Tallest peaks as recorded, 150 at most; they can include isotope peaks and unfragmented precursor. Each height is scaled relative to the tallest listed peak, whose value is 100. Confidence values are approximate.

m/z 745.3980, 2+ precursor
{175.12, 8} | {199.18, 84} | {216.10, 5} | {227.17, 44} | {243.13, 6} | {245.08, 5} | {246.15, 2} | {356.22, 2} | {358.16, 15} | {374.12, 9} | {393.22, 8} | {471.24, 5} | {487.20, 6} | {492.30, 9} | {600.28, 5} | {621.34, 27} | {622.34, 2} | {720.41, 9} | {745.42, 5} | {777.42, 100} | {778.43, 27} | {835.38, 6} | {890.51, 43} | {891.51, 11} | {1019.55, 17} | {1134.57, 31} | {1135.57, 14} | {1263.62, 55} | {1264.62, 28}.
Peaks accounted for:
m/z 175.12: y1+ +R
m/z 246.15: y2+ +A
m/z 393.22: y3+ +F
m/z 492.30: y4+ +V
m/z 621.34: y5+ +E
m/z 720.41: y6+ +V
m/z 777.42: y7+ +G
m/z 890.51: y8+ +L
m/z 1019.55: y9+ +E
m/z 1134.57: y10+ +D
m/z 1263.62: y11+ +E
m/z 227.17: b2+ +LL
m/z 356.22: b3+ +E
m/z 471.24: b4+ +D
m/z 600.28: b5+ +E
m/z 199.18: a2+
m/z 243.13: internal-LE
m/z 245.08: internal-ED
m/z 358.16: internal-LED
m/z 374.12: internal-EDE
m/z 487.20: internal-LEDE
m/z 622.34: y5+ M+1
m/z 778.43: y7+ M+1
m/z 891.51: y8+ M+1
m/z 1135.57: y10+ M+1
m/z 1264.62: y11+ M+1
Likeliest peptide: LLEDELGVEVFAR
Conf.: almost certain, 99%
Mods: none | Formula: C67H108N16O22 | Monoisotopic mass: 1488.7824 Da | Precursor error: -0.6 ppm | Share of listed intensity explained: 97% | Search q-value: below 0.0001 | Protein: Transcriptional dual regulator / CysB-O-acetyl-L-serine (cysB, Q88KG3) | Location: 39-51 | Taxon: Pseudomonas putida | Order not fixed by the main ion series: none

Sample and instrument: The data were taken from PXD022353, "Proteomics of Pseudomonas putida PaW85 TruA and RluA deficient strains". This sample is of Pseudomonas putida KT2440 origin. Cleaved with trypsin. Tandem mass spectra were obtained on LTQ Orbitrap XL.